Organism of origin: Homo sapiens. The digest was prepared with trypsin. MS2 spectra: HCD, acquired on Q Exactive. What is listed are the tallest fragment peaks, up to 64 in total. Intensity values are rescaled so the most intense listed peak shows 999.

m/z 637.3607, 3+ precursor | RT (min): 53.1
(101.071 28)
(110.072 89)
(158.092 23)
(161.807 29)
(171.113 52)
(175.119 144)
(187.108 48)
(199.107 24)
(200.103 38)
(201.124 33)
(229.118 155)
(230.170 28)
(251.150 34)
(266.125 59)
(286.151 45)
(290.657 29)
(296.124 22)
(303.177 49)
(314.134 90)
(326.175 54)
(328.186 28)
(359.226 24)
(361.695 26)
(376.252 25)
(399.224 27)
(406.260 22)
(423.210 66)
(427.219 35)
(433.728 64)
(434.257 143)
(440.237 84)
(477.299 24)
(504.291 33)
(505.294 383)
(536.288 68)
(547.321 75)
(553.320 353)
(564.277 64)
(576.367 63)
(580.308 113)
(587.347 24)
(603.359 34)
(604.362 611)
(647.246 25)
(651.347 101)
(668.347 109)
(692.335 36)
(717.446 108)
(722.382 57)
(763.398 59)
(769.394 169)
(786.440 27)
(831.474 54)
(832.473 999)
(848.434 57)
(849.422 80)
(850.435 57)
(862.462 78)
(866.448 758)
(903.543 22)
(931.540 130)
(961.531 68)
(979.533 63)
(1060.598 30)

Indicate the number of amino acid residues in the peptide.
Its length is 14 residues.

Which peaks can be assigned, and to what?
175.119 (y1 +R); 303.177 (y2 +Q); 440.237 (y3 +H); 553.320 (y4 +I); 668.347 (y5 +D); 769.394 (y6 +T); 866.448 (y7 +P); 433.728 (y7++); 979.533 (y8 +I); 434.257 (b1 +(+304.21)-E); 505.294 (b2 +A); 604.362 (b3 +V); 717.446 (b4 +L); 832.473 (b5 +D); 931.540 (b6 +V); 158.092 (y1-NH3); 286.151 (y2-NH3); 423.210 (y3-NH3); 536.288 (y4-NH3); 848.434 (y7-H2O); 849.422 (y7-NH3); 1060.598 (y9-H2O); 406.260 (a1); 477.299 (a2); 576.367 (a3); 903.543 (a6); 171.113 (internal-AV); 199.107 (internal-PT); 201.124 (internal-LD-CO); 229.118 (internal-LD); 251.150 (internal-IH); 266.125 (internal-HQ); 296.124 (internal-PTD-H2O); 314.134 (internal-PTD); 328.186 (internal-VLD); 399.224 (internal-AVLD); 427.219 (internal-IPTD); 564.277 (internal-PTDIH); 692.335 (internal-PTDIHQ); 101.071 (immonium Q); 110.072 (immonium H)

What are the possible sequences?
1. (+304.21)-EAVLDVIPTDIHQR, probability 99%

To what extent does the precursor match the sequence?
Calculation gives m/z 637.3604, hence an error of +0.5 ppm.

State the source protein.
Fructose-1,6-bisphosphatase 1 (FBP1, P09467), residues 301 to 314.

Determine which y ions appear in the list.
y1, y2, y3, y4, y5, y6, y7 and y8.